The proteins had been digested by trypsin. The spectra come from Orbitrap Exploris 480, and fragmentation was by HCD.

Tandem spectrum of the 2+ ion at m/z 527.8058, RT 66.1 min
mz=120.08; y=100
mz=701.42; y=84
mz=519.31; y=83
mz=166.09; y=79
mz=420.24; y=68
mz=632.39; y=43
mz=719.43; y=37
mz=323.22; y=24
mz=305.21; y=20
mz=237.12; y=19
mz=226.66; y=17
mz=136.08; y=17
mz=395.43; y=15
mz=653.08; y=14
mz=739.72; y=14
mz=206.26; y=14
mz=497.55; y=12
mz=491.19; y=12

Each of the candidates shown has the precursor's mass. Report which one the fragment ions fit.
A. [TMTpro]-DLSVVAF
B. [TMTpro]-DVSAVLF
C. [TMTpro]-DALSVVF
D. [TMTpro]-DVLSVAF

[TMTpro]-DVLSVAF, labeled D. The counts of b and y ions that match are 4 for A, 3 for B, 2 for C and 6 for D.

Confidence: confident, 99%
Matched peaks: 120.08 = imm(F), 166.09 = y1, 237.12 = y2, 305.21 = whole tag, 420.24 = b1, 519.31 = b2, 632.39 = b3, 701.42 = b4-H2O, 719.43 = b4